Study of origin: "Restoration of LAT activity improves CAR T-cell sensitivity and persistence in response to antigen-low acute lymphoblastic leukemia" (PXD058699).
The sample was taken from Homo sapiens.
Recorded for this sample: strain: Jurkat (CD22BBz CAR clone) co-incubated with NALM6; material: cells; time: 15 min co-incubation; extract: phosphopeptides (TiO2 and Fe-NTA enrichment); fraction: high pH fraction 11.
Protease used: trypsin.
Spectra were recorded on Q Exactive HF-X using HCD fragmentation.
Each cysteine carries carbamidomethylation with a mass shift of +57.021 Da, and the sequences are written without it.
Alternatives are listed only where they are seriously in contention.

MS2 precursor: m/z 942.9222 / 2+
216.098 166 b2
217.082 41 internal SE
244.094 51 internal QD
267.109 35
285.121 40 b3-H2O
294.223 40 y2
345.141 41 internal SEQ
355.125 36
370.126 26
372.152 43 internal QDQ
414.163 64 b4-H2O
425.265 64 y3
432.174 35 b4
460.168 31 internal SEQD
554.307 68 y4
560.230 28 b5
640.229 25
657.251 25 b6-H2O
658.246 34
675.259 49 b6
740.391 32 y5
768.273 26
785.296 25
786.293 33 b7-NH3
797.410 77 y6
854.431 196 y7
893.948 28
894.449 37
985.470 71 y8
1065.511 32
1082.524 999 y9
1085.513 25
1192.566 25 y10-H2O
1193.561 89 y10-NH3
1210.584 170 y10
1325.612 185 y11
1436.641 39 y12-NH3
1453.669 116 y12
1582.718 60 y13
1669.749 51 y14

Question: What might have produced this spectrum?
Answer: NTSEQDQPMGGWEMIR(+6.02)
Est. probability: 99%
Alternatives: nothing close

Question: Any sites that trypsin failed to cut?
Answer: None were missed.

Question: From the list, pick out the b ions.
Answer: b2, b4, b5 and b6.